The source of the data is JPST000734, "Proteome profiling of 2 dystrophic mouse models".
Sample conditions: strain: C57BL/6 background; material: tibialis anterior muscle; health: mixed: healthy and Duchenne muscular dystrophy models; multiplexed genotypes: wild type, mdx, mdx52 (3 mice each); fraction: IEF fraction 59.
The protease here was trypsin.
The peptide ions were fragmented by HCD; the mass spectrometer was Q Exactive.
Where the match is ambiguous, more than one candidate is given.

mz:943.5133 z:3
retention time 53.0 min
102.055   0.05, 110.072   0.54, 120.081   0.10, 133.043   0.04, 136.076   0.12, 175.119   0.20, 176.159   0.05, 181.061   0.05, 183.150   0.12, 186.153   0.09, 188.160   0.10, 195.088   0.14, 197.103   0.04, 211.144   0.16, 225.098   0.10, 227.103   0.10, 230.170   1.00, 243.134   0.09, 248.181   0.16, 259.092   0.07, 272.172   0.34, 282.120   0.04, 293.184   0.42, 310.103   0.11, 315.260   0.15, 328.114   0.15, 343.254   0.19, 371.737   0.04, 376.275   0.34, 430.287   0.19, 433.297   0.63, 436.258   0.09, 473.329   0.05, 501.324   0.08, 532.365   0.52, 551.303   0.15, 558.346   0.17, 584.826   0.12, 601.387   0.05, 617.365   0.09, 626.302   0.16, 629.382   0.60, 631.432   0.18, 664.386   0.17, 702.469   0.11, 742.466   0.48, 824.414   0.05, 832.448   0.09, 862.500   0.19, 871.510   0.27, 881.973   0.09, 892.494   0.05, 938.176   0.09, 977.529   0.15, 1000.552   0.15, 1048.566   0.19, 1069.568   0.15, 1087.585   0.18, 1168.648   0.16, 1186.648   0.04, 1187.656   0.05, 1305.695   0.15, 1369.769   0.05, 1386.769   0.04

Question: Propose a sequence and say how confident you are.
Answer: [TMT6plex]-ISAGAIEESVLSHGTVADC[Carbamidomethyl]AVVGK[TMT6plex]
Confidence: 99%
Other candidates: n/a

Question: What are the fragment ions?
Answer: y1 at 376.275; y2 at 433.297; y3 at 532.365; y4 at 631.432; y5 at 702.469; y6 at 862.500; y7 at 977.529; y8 at 1048.566; y11 at 1305.695; b1 at 343.254; b2 at 430.287; b3 at 501.324; b4 at 558.346; b5 at 629.382; b6 at 742.466; b7 at 871.510; b8 at 1000.552; b9 at 1087.585; b10 at 1186.648; b12 at 1386.769; b9-H2O at 1069.568; b10-H2O at 1168.648; b15-H2O++ at 832.448; b16-H2O++ at 881.973; a1 at 315.260; a3 at 473.329; a5 at 601.387; int. HG at 195.088; int. SH-CO at 197.103; int. SH at 225.098; int. IE at 243.134; int. EE at 259.092; int. SHG at 282.120; imm E at 102.055; imm H at 110.072; imm C(cam) at 133.043; tag ion at 230.170; b10 M+1 at 1187.656